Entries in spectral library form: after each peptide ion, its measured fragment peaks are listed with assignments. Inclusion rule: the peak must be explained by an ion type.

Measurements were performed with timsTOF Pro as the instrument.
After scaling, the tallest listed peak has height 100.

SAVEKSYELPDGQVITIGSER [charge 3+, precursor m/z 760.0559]
(258.14 9.04) <b3>
(287.13 9.68) <y2-NH3>
(391.19 11.51) <y3>
(398.16 22.22) <PDGQ internal>
(448.21 46.53) <y4>
(497.23 8.23) <PDGQV internal>
(515.28 10.15) <b5>
(561.30 20.94) <y5>
(627.33 7.76) <y12-H2O^2>
(627.82 12.71) <y12-NH3^2>
(636.33 36.55) <y12^2>
(636.83 46.53) <y12^2 13C>
(662.35 100.00) <y6>
(692.87 11.18) <y13^2>
(694.33 9.08) <b13-NH3^2>
(702.84 20.68) <b13^2>
(703.33 20.73) <b13^2 13C>
(752.37 21.45) <b14^2>
(775.43 78.17) <y7>
(808.91 7.25) <b15^2>
(874.50 19.10) <y8>
(979.51 8.95) <b19-NH3^2>
(1007.50 13.94) <b9>
Confidence: 0.99